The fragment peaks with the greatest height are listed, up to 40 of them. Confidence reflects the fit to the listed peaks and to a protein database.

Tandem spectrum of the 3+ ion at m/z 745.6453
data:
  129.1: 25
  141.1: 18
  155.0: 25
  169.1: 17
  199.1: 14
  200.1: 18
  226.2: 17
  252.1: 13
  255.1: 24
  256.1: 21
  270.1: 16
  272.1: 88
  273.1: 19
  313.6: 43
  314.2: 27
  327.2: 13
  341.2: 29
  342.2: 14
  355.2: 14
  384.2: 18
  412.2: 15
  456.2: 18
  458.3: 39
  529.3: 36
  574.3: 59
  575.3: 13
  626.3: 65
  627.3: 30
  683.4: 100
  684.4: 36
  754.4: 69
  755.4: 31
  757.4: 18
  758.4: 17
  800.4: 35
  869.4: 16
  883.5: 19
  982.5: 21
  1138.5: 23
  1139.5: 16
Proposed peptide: none found
Observed mass: 2233.914 Da

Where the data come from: Source organism: Mus musculus. Acquired on Orbitrap Fusion Lumos. Fragment m/z values are accurate only to about 0.5.